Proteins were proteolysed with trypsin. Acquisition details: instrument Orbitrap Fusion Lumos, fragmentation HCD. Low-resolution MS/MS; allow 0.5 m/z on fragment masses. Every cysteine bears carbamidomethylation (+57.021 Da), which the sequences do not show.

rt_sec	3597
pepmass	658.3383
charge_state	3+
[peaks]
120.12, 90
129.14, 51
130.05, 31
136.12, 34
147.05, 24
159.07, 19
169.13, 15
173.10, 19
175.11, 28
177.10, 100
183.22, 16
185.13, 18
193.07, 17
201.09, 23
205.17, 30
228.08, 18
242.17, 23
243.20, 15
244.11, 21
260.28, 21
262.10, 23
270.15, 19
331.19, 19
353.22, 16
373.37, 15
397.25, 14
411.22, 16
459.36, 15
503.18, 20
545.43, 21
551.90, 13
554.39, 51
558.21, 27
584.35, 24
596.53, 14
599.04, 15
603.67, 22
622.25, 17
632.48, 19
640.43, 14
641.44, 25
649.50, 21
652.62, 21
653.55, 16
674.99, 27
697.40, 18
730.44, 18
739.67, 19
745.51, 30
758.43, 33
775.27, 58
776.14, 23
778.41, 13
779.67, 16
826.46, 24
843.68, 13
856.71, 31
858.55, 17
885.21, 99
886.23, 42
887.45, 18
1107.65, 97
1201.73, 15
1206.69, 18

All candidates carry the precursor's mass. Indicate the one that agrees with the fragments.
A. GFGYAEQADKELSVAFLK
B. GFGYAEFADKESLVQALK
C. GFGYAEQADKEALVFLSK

Best fit: B

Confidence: near certain, 99%
Peak identities:
| m/z | ion |
|---|---|
| 147.05 | y1 |
| 260.28 | y2 |
| 331.19 | y3 |
| 459.36 | y4 |
| 558.21 | y5 |
| 758.43 | y7 |
| 887.45 | y8 |
| 1201.73 | y11 |
| 674.99 | y12 2+ |
| 739.67 | y13 2+ |
| 775.27 | y14 2+ |
| 856.71 | y15 2+ |
| 885.21 | y16 2+ |
| 205.17 | b2 |
| 262.10 | b3 |
| 129.14 | y1-H2O |
| 242.17 | y2-H2O |
| 244.11 | b3-H2O |
| 177.10 | a2 |
| 652.62 | parent-H2O 3+ |
| 120.12 | F immonium |
| 136.12 | Y immonium |